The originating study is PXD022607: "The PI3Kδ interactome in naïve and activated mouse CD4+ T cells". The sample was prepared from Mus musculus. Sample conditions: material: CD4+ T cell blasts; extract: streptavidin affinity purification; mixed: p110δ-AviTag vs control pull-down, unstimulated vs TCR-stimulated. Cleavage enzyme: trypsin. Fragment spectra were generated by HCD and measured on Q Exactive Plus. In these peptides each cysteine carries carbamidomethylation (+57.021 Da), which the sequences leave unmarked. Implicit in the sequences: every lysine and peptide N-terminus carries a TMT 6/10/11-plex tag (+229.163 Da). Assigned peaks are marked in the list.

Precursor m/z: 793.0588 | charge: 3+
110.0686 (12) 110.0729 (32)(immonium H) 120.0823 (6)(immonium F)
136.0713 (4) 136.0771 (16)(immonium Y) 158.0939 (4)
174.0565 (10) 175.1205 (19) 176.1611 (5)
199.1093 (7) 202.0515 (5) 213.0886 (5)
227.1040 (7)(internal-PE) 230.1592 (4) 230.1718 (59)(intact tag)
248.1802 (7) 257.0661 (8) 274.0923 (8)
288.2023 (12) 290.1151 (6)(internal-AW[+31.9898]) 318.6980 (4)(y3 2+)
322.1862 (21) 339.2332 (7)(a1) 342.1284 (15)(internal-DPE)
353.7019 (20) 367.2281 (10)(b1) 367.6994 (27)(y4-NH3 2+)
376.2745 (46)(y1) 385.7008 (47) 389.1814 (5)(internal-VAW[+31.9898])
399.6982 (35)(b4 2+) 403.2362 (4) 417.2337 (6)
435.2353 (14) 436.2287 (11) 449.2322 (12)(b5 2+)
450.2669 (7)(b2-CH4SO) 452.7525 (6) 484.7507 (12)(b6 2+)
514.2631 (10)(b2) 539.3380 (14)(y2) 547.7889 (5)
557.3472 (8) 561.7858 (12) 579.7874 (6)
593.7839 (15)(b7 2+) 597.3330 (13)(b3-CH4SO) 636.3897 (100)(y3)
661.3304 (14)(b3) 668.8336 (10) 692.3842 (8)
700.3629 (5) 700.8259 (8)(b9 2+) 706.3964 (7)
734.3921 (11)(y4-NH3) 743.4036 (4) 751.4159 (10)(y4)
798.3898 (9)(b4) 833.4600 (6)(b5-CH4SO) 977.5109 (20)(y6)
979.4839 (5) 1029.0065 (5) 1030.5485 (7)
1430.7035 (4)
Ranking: {"HM[+15.9949]FHVAW[+31.9898]VDPEDPYK": 0.90}
Share of listed intensity explained: 62%
Organism: Mus musculus
Neutral mass: 2376.155 Da